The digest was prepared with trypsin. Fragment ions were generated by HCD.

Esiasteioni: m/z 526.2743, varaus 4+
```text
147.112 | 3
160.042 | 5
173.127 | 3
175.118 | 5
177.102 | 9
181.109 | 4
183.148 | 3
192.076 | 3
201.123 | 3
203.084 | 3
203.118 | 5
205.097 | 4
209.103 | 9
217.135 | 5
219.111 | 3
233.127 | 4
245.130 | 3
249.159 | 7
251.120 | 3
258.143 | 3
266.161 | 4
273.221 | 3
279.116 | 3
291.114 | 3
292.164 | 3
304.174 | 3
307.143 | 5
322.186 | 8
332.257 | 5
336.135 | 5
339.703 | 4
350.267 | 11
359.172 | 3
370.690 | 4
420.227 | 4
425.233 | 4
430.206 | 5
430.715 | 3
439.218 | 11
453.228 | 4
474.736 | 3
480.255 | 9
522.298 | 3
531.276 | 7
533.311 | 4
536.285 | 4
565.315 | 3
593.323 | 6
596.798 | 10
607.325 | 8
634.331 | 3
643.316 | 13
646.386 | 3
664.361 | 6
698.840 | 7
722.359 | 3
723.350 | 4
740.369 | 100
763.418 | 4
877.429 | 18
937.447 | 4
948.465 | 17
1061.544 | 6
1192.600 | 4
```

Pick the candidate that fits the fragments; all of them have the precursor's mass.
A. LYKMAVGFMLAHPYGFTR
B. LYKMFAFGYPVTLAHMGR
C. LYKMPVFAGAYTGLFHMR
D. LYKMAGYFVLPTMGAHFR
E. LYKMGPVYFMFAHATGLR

A: LYKMAVGFMLAHPYGFTR. The number of matched b and y ions is 17 for A, 3 for B, 3 for C, 7 for D and 4 for E.

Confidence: high
Assigned peaks:
  740.369 y_6
  877.429 y_7
  948.465 y_8
  643.316 y_5
  439.218 y_7²⁺
  596.798 y_10²⁺
  177.102 internal GF-CO
  480.255 y_4
  209.103 internal AH
  322.186 internal LAH
  607.325 b_5
  531.276 y_9²⁺
  698.840 y_12²⁺
  249.159 a_2
  1061.544 y_9
  430.206 y_7-H2O²⁺
  175.118 y_1
  336.135 internal GFM
  217.135 internal ML-CO
  203.118 y_3-H2O²⁺
  723.350 y_6-NH3
  370.690 y_6²⁺
  453.228 internal MLAH
  205.097 internal GF
  763.418 b_7
  181.109 internal AH-CO
  1192.600 y_10
  536.285 b_4
  251.120 internal FM-CO
  359.172 internal MAVG
  292.164 internal YK
  245.130 internal ML
  474.736 y_8²⁺
  203.084 internal MA
  722.359 y_6-H2O
  279.116 internal FM